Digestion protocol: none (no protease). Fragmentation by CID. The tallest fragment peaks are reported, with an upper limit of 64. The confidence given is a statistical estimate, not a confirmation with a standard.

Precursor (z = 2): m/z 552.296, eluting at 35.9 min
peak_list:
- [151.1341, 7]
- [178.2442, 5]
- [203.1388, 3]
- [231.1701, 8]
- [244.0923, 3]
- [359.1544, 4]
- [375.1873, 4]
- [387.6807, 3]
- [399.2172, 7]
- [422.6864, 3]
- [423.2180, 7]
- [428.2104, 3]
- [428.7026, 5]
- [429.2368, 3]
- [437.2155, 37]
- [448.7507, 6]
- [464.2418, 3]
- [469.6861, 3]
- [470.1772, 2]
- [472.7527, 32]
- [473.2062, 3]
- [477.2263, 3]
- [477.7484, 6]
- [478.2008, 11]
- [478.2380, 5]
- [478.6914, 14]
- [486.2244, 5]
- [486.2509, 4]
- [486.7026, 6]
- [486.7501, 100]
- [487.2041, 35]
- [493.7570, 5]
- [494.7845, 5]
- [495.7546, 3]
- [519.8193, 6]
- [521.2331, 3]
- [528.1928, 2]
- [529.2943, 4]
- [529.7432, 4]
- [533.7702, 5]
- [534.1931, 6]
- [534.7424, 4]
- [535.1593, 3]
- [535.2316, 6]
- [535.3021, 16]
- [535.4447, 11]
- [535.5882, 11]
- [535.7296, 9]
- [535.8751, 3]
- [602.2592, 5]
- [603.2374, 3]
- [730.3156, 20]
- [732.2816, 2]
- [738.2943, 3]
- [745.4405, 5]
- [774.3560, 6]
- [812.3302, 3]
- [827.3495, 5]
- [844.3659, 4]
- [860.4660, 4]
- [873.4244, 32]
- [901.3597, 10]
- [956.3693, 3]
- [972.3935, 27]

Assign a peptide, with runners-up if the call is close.
DKDRQMVVL
Chance of being right: 99%
Other candidates: none close

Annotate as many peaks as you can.
231.1701 [y2]; 745.4405 [y6]; 860.4660 [y7]; 494.7845 [y8^2]; 359.1544 [b3]; 774.3560 [b6]; 387.6807 [b6^2]; 873.4244 [b7]; 437.2155 [b7^2]; 486.7501 [b8^2]; 428.2104 [b7-H2O^2]; 428.7026 [b7-NH3^2]; 477.7484 [b8-H2O^2]; 478.2380 [b8-NH3^2]
Probable co-eluting peptide: YKDESDYAL (2+), giving 203.1388 [y2]; 738.2943 [b6]; 812.3302 [y7]; 901.3597 [b7]; 972.3935 [b8]